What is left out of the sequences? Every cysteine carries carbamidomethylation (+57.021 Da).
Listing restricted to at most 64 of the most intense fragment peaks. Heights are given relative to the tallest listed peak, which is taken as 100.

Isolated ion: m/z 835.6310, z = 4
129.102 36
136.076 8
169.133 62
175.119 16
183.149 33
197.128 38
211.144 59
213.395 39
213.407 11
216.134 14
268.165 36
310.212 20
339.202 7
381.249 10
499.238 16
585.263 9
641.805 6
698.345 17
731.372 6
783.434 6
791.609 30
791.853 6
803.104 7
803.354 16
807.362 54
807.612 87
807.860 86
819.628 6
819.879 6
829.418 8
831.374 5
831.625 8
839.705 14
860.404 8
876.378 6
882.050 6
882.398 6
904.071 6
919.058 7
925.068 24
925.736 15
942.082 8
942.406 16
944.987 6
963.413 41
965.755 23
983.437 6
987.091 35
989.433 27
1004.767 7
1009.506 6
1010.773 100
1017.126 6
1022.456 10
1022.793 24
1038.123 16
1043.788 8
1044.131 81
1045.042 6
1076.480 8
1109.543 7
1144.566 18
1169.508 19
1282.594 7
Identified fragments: 1010.773 (y27³⁺); 807.612 (y29⁴⁺ 13C); 807.860 (y29⁴⁺ 13C2); 211.144 (b2); 807.362 (y29⁴⁺); 963.413 (y25³⁺); 268.165 (internal-PVA); 987.091 (y26³⁺); 183.149 (a2); 925.068 (y24³⁺); 310.212 (b3); 1169.508 (y10); 698.345 (y12²⁺); 499.238 (y8²⁺); 175.119 (y1); 942.406 (y16-H2O²⁺); 381.249 (b4); 585.263 (y10²⁺); 1043.788 (y28³⁺); 831.625 (precursor-NH3⁴⁺ 13C); 860.404 (y7); 339.202 (internal-PVAA); 1282.594 (b13); 731.372 (y6); 882.050 (y23³⁺); 819.879 (precursor-CH4SO⁴⁺ 13C); 641.805 (y11²⁺); 819.628 (precursor-CH4SO⁴⁺); 831.374 (precursor-NH3⁴⁺)
Proposed sequence: LPVAADEQTGNGERDEM(ox)DLLGDHEENLAER - 90%
Calculated monoisotopic mass: 3338.4957 Da; Precursor mass error: -0.2 ppm; Intensity explained: 56%; Cleavages seen: 15 of 29; Protein match: Protein PAT1 homolog 1 (Patl1, Q3TC46); Position in protein: 60-89; Species: Mus musculus; Measured neutral mass: 3338.495 Da

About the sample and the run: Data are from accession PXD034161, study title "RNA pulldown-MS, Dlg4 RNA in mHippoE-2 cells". Origin (species): Mus musculus. Sample conditions: strain: mHippoE-2; material: hippocampal cell line lysate; extract: RNA pulldown, streptavidin-agarose, biotin elution. Digestion enzyme: trypsin. The measurements were made on Q Exactive HF.